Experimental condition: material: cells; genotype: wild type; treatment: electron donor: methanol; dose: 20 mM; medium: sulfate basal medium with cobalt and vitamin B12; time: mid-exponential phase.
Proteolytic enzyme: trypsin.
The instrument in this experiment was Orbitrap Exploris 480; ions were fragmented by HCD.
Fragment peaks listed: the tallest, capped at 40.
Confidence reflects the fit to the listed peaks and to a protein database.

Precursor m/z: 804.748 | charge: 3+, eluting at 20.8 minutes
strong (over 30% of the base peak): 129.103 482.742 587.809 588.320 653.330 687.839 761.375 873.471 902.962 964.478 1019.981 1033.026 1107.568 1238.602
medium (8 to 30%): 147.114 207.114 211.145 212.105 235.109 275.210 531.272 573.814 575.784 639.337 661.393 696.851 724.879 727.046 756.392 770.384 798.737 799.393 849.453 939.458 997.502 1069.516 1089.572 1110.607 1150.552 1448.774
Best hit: AYIAHRHDPLMSFPDTADVKK, very high
PTMs: none
Formula: C108H166N30O31S
Theoretical neutral mass: 2411.2056 Da
Matched intensity: 79%
Bond coverage: 14 of 20
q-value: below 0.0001
From protein: Thiosulfate reductase (C3Y92_16355, A0A4P6HN92)
Neutral mass: 2411.222 Da
Marked peaks: y1-H2O 129.10, y1 147.11, a2 207.11, int(PL) 211.15, b2 235.11, y2 275.21, b8++ 482.74, b9++ 531.27, b10++ 587.81, b11++ 653.33, y6 661.39, b12-H2O++ 687.84, b12++ 696.85, y13++ 724.88, b13-H2O++ 761.38, b13++ 770.38, p-H2O+++ 798.74, b7 849.45, y8 873.47, b8 964.48, y17++ 997.50, b18++ 1019.98, y18++ 1033.03, b19++ 1069.52, y19++ 1089.57, y10 1107.57, y11 1238.60